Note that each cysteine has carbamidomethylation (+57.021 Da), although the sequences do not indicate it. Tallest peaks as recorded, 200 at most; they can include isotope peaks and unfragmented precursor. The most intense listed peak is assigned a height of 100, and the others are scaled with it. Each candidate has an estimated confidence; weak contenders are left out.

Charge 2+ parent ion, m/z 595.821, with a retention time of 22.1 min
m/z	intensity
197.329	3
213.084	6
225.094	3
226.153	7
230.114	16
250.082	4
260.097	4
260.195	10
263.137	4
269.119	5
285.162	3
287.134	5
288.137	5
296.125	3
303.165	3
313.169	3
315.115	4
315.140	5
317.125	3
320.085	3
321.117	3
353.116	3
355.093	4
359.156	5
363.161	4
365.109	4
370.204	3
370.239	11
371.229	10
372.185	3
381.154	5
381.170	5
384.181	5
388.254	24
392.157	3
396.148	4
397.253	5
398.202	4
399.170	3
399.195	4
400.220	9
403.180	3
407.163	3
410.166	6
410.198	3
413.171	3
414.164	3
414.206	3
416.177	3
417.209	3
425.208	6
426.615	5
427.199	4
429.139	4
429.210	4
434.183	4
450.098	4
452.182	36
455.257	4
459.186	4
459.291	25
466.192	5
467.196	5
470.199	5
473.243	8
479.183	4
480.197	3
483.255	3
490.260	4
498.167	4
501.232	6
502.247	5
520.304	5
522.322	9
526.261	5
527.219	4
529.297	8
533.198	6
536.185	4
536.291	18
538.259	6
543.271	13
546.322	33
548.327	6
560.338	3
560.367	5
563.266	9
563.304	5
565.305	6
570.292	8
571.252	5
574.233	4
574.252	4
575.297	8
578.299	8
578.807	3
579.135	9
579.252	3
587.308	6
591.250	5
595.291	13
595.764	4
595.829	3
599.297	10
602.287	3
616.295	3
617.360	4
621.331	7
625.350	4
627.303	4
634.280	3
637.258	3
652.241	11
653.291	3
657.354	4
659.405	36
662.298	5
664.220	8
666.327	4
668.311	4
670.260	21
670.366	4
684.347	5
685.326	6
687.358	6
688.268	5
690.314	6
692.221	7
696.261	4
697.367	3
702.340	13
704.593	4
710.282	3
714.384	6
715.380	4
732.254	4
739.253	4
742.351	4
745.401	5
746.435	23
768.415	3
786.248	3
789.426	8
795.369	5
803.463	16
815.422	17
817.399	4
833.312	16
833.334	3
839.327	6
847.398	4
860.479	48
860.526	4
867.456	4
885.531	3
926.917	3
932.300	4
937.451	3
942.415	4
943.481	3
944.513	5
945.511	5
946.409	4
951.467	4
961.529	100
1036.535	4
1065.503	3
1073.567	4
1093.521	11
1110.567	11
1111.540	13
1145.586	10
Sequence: TQTGGSLSAQLK (high, 99%)
Modified residues: none | Calculated mass: 1189.6303 Da | Explained intensity: 33% | Backbone bonds with an ion: 9 of 11 | Observed mass: 1189.627 Da | Stretches of unproven order: T1-Q2, L11-K12
Fragment annotation: b2-NH3 = 213.08; b2 = 230.11; y2 = 260.20; QTG internal = 287.13; a3 = 303.17; y3-NH3 = 371.23; y3 = 388.25; LSAQ internal = 400.22; y4 = 459.29; y5-NH3 = 529.30; y11-H2O(2+) = 536.29; y5 = 546.32; precursor-NH3(2+) = 587.31; b7-H2O = 627.30; y6 = 659.41; y7 = 746.44; y8 = 803.46; y9 = 860.48; y10 = 961.53

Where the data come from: For digestion, trypsin was used. The mass spectrometer was timsTOF Pro.